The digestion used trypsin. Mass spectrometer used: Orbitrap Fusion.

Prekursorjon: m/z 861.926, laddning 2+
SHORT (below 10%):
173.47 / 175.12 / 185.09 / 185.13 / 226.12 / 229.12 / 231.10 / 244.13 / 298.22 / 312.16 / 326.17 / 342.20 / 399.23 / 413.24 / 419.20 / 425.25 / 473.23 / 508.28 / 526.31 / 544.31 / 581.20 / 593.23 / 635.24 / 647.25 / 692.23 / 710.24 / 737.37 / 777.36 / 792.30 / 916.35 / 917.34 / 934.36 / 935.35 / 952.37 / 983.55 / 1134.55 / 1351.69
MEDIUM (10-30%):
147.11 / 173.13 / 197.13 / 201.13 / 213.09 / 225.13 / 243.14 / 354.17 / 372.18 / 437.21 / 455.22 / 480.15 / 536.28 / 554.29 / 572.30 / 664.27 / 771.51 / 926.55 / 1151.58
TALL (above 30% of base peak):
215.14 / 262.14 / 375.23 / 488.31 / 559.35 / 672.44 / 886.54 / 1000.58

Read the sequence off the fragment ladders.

Converting the precursor at m/z 861.926 (2+) to neutral mass gives 1721.837 Da.

y series read C-terminus first; origin at water plus a proton (19.018):
y1 147.11: +128.09 = K
y2 262.14: +115.03 = D
y3 375.23: +113.09 = L/I
y4 488.31: +113.08 = L/I
y5 559.35: +71.04 = A
y6 672.44: +113.09 = L/I
y7 771.51: +99.07 = V
y8 886.54: +115.03 = D
y9 1000.58: +114.04 = N
y10 1151.58: +151.00 = C(+47.98)
y12 1351.69: +200.11 = possibly L/I + S, or T + V (order not shown)
Whole peptide (MH+) minus the last y ion: 371.15 = residues left unassigned

The b ladder begins at 1.007 (a proton) and is read from the N-terminus:
b2 243.14: +242.13 = possibly E + L/I, or K + N (order not shown)
b3 372.18: +129.04 = E
b4 473.23: +101.05 = T
b5 572.30: +99.07 = V
b(n) 952.37: +380.07 = residues left unassigned

What the steps support is [242.13 Da]ETVC[+47.9847]NDVLALLDK; they leave the rest open. L = Leu or Ile.

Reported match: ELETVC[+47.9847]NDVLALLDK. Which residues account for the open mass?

242.13 = EL (calculated 242.127)
Calculated mass 1721.839 Da; observed 1721.837 Da.

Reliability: probable
Peaks accounted for:
y_1	147.11
y_2	262.14
y_3	375.23
y_4	488.31
y_5	559.35
y_6	672.44
y_7	771.51
y_8	886.54
y_9	1000.58
y_10	1151.58
y_12	1351.69
b_2	243.14
b_3	372.18
b_4	473.23
b_5	572.30
b_8	952.37
y_2-H2O	244.13
y_9-NH3	983.55
y_10-NH3	1134.55
b_2-H2O	225.13
b_3-H2O	354.17
b_4-H2O	455.22
b_5-H2O	554.29
b_8-H2O	934.36
b_8-NH3	935.35
a_2	215.14
a_5	544.31
internal TV-CO	173.13
internal LA	185.13
internal TV	201.13
internal ET-H2O	213.09
internal LD	229.12
internal ET	231.10
internal LAL	298.22
internal LLD	342.20
internal DVLA	399.23
internal ALLD	413.24
internal VC[+47.9847]ND	480.15